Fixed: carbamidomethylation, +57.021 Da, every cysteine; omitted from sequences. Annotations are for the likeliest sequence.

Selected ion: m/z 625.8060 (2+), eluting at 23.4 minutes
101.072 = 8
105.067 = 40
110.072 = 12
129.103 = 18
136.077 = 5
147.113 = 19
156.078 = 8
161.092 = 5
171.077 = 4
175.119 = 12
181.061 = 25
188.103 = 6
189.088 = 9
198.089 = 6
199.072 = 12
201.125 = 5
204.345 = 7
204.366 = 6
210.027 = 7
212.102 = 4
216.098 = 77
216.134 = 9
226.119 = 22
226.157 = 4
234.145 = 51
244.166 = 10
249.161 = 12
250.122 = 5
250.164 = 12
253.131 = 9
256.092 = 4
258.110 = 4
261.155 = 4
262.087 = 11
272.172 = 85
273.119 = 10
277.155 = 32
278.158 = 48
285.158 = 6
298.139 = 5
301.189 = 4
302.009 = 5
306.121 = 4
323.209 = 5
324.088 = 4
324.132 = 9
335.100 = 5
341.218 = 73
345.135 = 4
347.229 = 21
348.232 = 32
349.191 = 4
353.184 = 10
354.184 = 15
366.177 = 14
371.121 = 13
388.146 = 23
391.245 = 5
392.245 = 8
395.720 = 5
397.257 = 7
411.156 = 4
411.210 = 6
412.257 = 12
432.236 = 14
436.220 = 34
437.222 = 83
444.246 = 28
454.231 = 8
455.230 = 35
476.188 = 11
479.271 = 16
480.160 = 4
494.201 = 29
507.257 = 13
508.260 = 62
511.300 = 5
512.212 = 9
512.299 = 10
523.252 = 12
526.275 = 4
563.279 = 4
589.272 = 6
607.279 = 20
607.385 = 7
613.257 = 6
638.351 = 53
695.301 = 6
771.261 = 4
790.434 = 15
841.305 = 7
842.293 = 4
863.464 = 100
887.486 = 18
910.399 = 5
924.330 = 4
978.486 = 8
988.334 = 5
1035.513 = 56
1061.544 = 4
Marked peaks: 147.113 (y1), 244.166 (y2), 341.218 (y3), 412.257 (y4), 638.351 (y6), 863.464 (y8), 432.236 (y8^2), 978.486 (y9), 1035.513 (y10), 216.098 (b2), 273.119 (b3), 388.146 (b4), 613.257 (b6), 910.399 (b9), 129.103 (y1-18), 226.157 (y2-18), 323.209 (y3-18), 198.089 (b2-18), 199.072 (b2-17), 256.092 (b3-17), 371.121 (b4-17), 188.103 (a2), 298.139 (internal PEA), 523.252 (internal PQPEA), 101.072 (immonium Q)
Matches:
1. SQGDPQPEAPPK | confident, 99%
Mods: none | Calculated mass: 1249.5939 Da | Matched intensity: 34% | Backbone bonds with an ion: 8 of 11 | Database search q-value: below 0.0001 | Taxon: Homo sapiens | Precursor neutral mass: 1249.597 Da

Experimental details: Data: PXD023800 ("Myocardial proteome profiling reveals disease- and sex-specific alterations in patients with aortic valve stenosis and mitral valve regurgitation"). Sampled organism(s): Homo sapiens. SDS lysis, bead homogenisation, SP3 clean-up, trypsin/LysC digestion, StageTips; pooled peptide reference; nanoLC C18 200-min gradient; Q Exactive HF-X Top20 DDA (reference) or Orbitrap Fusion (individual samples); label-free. Conditions of this sample: run type: pooled QC; method: Q Exactive HF-X, label-free data-dependent acquisition, unfractionated. Protease: trypsin. Peptide fragmentation: HCD.